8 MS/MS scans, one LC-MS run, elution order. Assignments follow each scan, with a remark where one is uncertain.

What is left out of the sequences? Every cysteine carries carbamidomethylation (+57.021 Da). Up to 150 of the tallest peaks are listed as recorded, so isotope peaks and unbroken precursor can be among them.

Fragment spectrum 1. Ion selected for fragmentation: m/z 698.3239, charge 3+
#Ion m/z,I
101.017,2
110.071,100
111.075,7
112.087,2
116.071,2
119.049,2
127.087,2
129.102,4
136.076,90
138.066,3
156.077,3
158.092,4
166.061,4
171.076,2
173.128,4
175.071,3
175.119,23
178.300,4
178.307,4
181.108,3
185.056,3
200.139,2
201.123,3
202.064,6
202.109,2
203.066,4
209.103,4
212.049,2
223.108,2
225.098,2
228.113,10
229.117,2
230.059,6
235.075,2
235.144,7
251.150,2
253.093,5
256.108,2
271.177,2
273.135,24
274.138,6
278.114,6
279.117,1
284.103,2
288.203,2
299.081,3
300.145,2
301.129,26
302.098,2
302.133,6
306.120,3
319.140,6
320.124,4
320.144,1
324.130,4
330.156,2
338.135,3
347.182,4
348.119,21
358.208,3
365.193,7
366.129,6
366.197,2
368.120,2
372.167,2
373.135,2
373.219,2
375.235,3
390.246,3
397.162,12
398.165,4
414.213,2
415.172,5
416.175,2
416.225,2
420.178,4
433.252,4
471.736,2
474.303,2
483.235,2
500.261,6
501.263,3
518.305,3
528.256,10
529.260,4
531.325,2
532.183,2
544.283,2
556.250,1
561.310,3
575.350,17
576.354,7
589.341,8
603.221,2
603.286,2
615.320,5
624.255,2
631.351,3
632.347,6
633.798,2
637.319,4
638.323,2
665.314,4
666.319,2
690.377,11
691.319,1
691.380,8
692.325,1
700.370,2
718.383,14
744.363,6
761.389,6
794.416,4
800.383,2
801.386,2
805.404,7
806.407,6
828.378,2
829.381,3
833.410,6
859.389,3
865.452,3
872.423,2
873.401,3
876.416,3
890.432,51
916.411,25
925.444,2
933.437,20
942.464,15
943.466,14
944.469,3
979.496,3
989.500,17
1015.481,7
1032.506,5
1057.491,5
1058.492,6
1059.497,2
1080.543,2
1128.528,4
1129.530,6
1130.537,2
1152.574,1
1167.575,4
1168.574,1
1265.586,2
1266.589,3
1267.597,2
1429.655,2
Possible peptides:
* HYNIHYHADHDDTVSIR | 99%
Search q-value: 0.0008
Ions assigned: 110.071 imm. H, 136.076 imm. Y, 301.129 b2, 273.135 a2, 175.119 y1, 575.350 y5, 942.464 y8, 943.466 y8 13C, 397.162 b3-H2O, 690.377 y6, 528.256 b4, 691.380 y6 13C, 576.354 y5 13C, 805.404 y7, 111.075 imm. H 13C, 365.193 internal-NIH, 274.138 a2 13C, 278.114 internal-YN, 806.407 y7 13C, 500.261 a4, 1058.492 y9 13C, 302.133 b2 13C, 1057.491 y9, 253.093 internal-DH, 415.172 b3, 209.103 internal-HA, 529.260 b4 13C, 324.130 internal-HAD, 1128.528 y10, 665.314 b5, 158.092 y1-NH3, 398.165 b3-H2O 13C, 173.128 internal-TV-CO, 637.319 a5, 944.469 y8 13C2, 201.123 internal-TV, 375.235 y3, 1266.589 y11 13C, 181.108 internal-HA-CO, 501.263 a4 13C, 358.208 y3-NH3, 225.098 internal-DH-CO, 251.150 internal-IH, 474.303 y4, 800.383 a6, 368.120 internal-DHD, 801.386 a6 13C, 1265.586 y11, 666.319 b5 13C, 471.736 y8^2, 638.323 a5 13C, 828.378 b6, 925.444 y8-NH3, 271.177 y2-NH3, 1267.597 y11 13C2, 366.197 internal-NIH 13C, 416.175 b3 13C, 288.203 y2, 372.167 internal-YHA, 1059.497 y9 13C2, 112.087 imm. R-NH3, 414.213 internal-IHY, 279.117 internal-YN 13C, 556.250 y10-NH3^2

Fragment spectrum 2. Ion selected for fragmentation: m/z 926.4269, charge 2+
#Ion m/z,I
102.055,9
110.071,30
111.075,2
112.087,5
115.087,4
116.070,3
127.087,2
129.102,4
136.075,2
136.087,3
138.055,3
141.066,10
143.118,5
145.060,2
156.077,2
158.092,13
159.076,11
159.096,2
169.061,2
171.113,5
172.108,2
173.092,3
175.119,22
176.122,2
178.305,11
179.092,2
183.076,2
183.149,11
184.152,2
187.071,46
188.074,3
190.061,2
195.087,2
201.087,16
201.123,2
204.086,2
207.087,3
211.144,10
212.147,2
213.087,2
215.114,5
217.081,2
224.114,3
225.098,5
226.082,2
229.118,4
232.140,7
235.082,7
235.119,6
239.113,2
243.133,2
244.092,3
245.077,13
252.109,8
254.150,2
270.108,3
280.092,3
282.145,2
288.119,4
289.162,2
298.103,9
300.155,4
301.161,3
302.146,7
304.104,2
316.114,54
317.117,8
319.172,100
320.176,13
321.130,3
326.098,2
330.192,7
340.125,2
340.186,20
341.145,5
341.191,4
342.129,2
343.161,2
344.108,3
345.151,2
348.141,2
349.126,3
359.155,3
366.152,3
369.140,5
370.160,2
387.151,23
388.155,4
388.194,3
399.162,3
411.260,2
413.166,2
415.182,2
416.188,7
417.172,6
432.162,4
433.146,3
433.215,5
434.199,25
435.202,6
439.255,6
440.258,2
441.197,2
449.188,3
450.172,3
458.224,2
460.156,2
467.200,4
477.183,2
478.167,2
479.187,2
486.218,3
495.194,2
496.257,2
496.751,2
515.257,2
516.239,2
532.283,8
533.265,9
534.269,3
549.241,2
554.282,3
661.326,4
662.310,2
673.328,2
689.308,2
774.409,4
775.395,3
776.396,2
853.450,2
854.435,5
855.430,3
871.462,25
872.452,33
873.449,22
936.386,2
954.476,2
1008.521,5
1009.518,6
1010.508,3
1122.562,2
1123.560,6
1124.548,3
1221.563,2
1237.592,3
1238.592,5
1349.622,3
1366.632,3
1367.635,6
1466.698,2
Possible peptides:
* ADEAVENN[+0.9840]HPLEVNSGR | 45%
* ADEAVEN[+0.9840]NHPLEVNSGR | 25%
* ADEAVENNHPLEVN[+0.9840]SGR | 25%
The fragments leave the site open.
Ions assigned (best match): 319.172 y3, 316.114 b3, 187.071 b2, 110.071 imm. H, 871.462 y8, 387.151 b4, 175.119 y1, 340.186 internal-PLE, 201.087 internal-EA, 245.077 internal-DE, 158.092 y1-NH3, 320.176 y3 13C, 159.076 a2, 183.149 internal-PL-CO, 211.144 internal-PL, 102.055 imm. E, 298.103 b3-H2O, 532.283 y5, 317.117 b3 13C, 302.146 y3-NH3, 232.140 y2, 416.188 y4-NH3, 1009.518 y9 13C, 439.255 internal-PLEV, 235.119 internal-HP, 215.114 y2-NH3, 1008.521 y9, 112.087 imm. R-NH3, 171.113 internal-AV, 369.140 b4-H2O, 854.435 y8-NH3, 143.118 internal-AV-CO, 433.215 y4, 388.155 b4 13C, 288.119 a3, 229.118 internal-VE, 341.191 internal-PLE 13C, 774.409 y7, 661.326 y6, 300.155 internal-EAV, 188.074 b2 13C, 1237.592 y11, 173.092 internal-EA-CO, 301.161 y3-H2O, 486.218 b5, 359.155 a4, 244.092 internal-EN, 1366.632 y12, 243.133 internal-LE, 415.182 internal-DEAV, 217.081 internal-DE-CO, 282.145 internal-EAV-H2O, 226.082 internal-EN-H2O, 201.123 internal-VE-CO, 515.257 y5-NH3, 458.224 a5, 343.161 internal-VEN, 853.450 y8-H2O, 184.152 internal-PL-CO 13C, 183.076 internal-EA-H2O, 212.147 internal-PL 13C, 145.060 internal-SG, 176.122 y1 13C, 111.075 imm. H 13C, 159.096 y1-NH3 13C, 169.061 b2-H2O, 440.258 internal-PLEV 13C

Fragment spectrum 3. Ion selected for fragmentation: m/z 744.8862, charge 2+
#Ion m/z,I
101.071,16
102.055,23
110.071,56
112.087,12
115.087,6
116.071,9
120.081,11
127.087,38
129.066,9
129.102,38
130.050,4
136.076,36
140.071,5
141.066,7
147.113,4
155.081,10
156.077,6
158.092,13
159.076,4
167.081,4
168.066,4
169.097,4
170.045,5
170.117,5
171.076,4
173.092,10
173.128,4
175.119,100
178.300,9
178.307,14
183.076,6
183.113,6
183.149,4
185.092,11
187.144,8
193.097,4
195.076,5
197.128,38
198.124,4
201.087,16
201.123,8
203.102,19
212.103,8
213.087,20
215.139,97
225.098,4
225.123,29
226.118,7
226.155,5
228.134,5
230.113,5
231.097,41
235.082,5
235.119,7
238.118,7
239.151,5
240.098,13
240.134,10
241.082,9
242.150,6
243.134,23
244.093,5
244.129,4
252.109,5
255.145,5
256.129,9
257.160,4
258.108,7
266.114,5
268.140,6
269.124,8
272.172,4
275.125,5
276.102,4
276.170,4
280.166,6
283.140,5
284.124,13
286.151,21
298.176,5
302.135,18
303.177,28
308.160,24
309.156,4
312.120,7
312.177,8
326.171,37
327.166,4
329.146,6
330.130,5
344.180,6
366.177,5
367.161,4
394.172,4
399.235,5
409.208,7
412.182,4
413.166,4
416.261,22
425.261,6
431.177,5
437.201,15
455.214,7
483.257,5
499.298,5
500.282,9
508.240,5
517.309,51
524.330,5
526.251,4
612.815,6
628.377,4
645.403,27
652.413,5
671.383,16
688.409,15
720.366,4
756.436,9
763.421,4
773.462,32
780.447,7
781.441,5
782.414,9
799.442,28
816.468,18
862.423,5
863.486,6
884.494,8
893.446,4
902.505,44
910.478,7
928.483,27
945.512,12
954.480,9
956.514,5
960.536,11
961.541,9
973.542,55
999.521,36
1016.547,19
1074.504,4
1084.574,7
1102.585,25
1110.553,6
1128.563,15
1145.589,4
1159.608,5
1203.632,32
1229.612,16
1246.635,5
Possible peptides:
* ELTEAEQK[+43.0058]TLQR | 90%
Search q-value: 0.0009
Species: Scylla paramamosain
Ions assigned: 175.119 y1, 215.139 a2, 517.309 y4, 231.097 internal-TE, 326.171 b3-H2O, 999.521 y8-NH3, 225.123 b2-H2O, 799.442 y6-NH3, 303.177 y2, 928.483 y7-NH3, 243.134 b2, 102.055 a1, 416.261 y3, 286.151 y2-NH3, 213.087 internal-TE-H2O, 1016.547 y8, 203.102 internal-TE-CO, 816.468 y6, 302.135 internal-TEA, 101.071 imm. Q, 201.087 internal-EA, 671.383 y5-NH3, 1229.612 y10-NH3, 1128.563 y9-NH3, 688.409 y5, 284.124 internal-TEA-H2O, 158.092 y1-NH3, 240.098 internal-EQ-H2O, 112.087 imm. R-NH3, 945.512 y7, 173.092 internal-EA-CO, 500.282 y4-NH3, 312.120 internal-EAE-H2O, 258.108 internal-EQ, 455.214 b4-H2O, 183.076 internal-EA-H2O, 329.146 internal-AEQ, 344.180 b3, 242.150 internal-LQ, 399.235 y3-NH3, 1246.635 y10, 230.113 internal-EQ-CO, 330.130 internal-EAE, 499.298 y4-H2O, 431.177 internal-TEAE, 1145.589 y9, 526.251 b5-H2O

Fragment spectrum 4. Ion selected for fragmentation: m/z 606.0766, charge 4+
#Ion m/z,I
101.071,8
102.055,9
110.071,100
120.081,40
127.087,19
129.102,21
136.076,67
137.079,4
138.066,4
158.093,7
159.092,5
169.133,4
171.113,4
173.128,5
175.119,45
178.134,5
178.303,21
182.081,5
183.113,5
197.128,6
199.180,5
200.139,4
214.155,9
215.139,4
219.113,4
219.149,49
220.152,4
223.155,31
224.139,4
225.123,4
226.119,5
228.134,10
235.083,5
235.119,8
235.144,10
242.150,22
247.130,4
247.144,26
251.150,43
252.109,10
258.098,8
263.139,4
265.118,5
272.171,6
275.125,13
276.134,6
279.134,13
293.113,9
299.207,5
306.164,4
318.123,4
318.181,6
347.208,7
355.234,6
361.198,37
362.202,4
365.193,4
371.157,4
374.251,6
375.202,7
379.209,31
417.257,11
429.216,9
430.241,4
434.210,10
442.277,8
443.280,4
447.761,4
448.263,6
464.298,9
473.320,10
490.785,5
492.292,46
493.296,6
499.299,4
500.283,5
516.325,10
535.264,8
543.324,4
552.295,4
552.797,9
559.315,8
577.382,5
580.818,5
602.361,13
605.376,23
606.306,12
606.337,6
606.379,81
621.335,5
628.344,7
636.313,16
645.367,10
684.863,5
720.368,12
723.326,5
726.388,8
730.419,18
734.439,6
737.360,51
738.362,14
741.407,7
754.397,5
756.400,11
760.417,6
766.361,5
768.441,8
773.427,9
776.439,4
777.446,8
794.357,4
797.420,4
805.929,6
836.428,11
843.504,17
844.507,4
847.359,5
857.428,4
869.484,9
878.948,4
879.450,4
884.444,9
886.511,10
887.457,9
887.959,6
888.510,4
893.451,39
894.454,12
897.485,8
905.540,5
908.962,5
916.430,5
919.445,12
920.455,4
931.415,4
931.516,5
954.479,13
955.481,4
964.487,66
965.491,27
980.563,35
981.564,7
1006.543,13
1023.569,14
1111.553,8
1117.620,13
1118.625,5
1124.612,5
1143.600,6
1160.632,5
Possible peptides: unassigned

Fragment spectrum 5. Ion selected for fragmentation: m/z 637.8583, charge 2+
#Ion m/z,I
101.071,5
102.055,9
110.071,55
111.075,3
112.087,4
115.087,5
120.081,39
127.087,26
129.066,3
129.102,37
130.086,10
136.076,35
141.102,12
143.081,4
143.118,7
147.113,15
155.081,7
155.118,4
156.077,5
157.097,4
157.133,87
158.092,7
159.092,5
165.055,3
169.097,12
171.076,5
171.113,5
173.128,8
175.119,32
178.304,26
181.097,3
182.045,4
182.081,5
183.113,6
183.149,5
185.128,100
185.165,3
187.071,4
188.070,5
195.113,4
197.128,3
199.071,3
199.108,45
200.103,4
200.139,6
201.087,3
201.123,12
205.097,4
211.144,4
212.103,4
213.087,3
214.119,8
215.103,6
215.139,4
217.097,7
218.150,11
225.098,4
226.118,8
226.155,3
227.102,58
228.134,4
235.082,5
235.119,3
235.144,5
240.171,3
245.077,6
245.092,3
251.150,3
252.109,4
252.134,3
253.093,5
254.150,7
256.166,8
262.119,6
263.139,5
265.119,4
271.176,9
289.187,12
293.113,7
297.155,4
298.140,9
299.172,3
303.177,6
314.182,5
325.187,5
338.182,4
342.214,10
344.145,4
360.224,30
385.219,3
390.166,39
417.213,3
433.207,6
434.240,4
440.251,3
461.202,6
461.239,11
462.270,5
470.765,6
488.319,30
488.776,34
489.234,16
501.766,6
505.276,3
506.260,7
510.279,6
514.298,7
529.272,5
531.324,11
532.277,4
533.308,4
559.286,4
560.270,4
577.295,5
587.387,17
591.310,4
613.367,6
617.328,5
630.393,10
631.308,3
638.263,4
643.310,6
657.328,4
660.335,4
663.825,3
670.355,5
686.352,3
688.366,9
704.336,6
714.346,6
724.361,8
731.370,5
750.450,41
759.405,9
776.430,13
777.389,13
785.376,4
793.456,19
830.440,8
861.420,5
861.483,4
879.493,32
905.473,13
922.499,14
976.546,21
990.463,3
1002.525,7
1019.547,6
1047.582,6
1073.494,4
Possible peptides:
* ALAPEYVK[+43.0058]AAAK | 90%
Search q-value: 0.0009
Species: Scylla paramamosain
Ions assigned: 185.128 b2, 157.133 a2, 390.166 internal-PEY, 129.102 y1-H2O, 136.076 imm. Y, 360.224 y4, 793.456 y7, 489.234 internal-PEYV, 147.113 y1, 922.499 y8, 776.430 y7-NH3, 905.473 y8-NH3, 289.187 y3, 201.123 y2-NH3, 218.150 y2, 531.324 y5, 630.393 y6, 342.214 y4-H2O, 130.086 y1-NH3, 298.140 internal-APE, 271.176 y3-H2O, 102.055 imm. E, 214.119 internal-AAA, 256.166 b3, 514.298 y5-NH3, 1002.525 y9-NH3, 1019.547 y9, 613.367 y6-NH3, 510.279 y9^2, 461.202 internal-APEY, 200.139 y2-H2O, 501.766 y9-NH3^2, 731.370 internal-PEYVK[+43.0058]A, 314.182 internal-K[+43.0058]AA, 660.335 internal-PEYVK[+43.0058], 434.240 internal-YVK[+43.0058], 505.276 internal-YVK[+43.0058]A, 385.219 internal-K[+43.0058]AAA

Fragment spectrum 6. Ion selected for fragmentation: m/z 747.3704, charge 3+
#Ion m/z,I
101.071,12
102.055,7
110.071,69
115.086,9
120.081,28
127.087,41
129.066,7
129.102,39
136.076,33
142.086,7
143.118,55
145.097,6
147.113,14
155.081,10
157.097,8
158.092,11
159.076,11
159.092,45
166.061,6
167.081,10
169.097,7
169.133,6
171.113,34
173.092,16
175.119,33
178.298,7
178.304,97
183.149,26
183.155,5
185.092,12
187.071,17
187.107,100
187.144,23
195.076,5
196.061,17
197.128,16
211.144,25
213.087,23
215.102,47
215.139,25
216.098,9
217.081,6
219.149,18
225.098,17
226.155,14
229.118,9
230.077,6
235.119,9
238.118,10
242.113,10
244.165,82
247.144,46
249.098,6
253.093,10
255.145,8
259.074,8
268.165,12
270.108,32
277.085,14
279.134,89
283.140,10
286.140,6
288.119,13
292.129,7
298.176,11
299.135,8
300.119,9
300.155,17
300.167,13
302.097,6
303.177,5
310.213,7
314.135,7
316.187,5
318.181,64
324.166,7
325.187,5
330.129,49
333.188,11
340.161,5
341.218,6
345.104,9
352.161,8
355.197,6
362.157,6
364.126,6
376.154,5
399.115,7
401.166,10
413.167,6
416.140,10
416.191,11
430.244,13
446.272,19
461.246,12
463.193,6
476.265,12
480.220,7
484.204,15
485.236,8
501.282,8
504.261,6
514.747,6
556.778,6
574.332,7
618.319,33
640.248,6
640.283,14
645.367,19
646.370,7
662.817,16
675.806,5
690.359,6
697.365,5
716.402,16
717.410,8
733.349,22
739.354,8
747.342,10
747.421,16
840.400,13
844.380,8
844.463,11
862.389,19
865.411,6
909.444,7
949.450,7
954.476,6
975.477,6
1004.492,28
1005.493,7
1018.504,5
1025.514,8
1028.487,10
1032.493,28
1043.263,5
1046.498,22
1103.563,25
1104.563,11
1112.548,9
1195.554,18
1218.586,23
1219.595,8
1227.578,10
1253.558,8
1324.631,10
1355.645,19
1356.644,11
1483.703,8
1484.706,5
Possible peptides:
* AVEM[+15.9949]PLVQHDVCQAALQGTR picked at isotope +1 | 98%
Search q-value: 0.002
Species: Scylla paramamosain
Ions assigned: 110.071 imm. H, 143.118 a2, 171.113 b2, 175.119 y1, 1004.492 y9, 1103.563 y10, 1218.586 y11, 733.349 y13-H2O^2, 1355.645 y12, 645.367 y6, 300.155 b3, 716.402 y7, 101.071 imm. Q, 461.246 y4, 333.188 y3, 1104.563 y10 13C, 158.092 y1-NH3, 844.463 y8, 1356.644 y12 13C, 352.161 internal-HDV, 1219.595 y11 13C, 717.410 y7 13C, 1483.703 y13, 480.220 internal-VQHD, 574.332 y5, 102.055 imm. E, 1005.493 y9 13C, 646.370 y6 13C, 310.213 internal-PLV, 690.359 internal-PLVQHD, 341.218 internal-LVQ, 376.154 internal-VEM[+15.9949], 1484.706 y13 13C

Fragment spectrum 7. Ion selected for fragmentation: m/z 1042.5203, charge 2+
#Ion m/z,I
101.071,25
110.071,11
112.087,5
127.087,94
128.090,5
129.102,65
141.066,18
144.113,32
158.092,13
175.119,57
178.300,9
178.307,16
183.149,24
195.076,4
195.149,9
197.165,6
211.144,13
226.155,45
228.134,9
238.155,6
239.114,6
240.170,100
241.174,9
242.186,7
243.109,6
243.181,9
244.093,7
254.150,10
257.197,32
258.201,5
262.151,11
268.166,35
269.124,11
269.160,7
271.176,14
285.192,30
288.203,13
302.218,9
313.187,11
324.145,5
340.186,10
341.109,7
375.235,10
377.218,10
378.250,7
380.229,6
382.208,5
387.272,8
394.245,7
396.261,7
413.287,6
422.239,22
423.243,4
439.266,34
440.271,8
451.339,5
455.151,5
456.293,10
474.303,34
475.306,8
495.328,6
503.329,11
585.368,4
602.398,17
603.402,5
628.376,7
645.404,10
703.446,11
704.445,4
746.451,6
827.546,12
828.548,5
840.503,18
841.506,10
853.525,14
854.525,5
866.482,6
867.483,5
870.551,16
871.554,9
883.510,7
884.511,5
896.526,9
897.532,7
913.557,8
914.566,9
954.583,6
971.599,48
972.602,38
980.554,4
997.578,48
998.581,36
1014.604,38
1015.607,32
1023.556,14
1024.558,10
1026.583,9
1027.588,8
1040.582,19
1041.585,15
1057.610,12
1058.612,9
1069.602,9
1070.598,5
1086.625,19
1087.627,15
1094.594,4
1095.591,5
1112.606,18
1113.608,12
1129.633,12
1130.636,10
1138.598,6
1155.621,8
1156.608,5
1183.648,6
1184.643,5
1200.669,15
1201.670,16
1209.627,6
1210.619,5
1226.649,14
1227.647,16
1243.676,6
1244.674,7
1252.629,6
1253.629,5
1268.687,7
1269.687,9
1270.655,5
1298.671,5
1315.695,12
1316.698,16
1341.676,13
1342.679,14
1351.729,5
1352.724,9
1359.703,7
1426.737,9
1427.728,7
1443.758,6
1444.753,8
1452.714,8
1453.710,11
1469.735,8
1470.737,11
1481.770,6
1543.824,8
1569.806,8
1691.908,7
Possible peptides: unassigned

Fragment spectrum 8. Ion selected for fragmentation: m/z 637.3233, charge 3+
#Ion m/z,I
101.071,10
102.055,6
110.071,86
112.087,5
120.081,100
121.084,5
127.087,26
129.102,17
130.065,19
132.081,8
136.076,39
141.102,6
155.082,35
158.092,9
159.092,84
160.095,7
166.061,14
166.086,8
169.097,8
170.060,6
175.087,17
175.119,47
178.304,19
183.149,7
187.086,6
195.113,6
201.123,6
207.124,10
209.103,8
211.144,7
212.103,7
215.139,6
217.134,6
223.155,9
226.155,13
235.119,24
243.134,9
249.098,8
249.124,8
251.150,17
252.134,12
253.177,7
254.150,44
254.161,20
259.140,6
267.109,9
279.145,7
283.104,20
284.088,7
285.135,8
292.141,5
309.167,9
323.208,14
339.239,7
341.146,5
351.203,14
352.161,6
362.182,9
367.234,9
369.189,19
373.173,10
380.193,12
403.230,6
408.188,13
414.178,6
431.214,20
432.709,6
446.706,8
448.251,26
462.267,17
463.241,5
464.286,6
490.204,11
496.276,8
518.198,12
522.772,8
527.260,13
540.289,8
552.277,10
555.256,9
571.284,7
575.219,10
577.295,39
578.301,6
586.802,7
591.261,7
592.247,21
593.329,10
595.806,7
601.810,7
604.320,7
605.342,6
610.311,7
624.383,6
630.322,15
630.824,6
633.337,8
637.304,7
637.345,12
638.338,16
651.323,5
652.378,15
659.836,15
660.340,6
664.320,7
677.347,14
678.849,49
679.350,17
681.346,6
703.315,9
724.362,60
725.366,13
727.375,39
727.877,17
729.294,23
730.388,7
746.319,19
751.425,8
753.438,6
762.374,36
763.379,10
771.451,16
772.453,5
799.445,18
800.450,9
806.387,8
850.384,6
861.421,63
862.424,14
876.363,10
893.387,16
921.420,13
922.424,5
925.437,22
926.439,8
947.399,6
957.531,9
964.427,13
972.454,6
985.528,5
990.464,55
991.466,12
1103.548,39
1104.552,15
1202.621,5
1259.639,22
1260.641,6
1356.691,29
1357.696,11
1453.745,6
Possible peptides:
* RPN[+0.9840]GLLFWYGQDSTVR | 98%
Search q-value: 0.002
Species: Scylla paramamosain
Ions assigned: 120.081 imm. F, 159.092 imm. W, 175.119 y1, 136.076 imm. Y, 577.295 y5, 762.374 y7, 925.437 y8, 254.161 b2, 369.189 b3, 799.445 b7, 462.267 y4, 771.451 a7, 652.378 b6, 763.379 y7 13C, 101.071 imm. Q, 158.092 y1-NH3, 957.531 a8, 800.450 b7 13C, 926.439 y8 13C, 496.276 internal-PN[+0.9840]GLL, 160.095 imm. W 13C, 352.161 b3-NH3, 578.301 y5 13C, 624.383 a6, 121.084 imm. F 13C, 985.528 b8, 112.087 imm. R-NH3, 772.453 a7 13C

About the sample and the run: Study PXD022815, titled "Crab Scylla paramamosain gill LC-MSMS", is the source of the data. The sample originates from Scylla paramamosain. Gill proteins extracted with 8 M urea and sonication, cleaned up, separated by SDS-PAGE in five fractions, in-gel trypsin digestion, fractions pooled; C18 nanoLC with 194 min gradient on Orbitrap Fusion Lumos, DDA HCD; MaxQuant LFQ. The proteins had been digested by trypsin. Spectra from Orbitrap Fusion Lumos, fragmentation method HCD.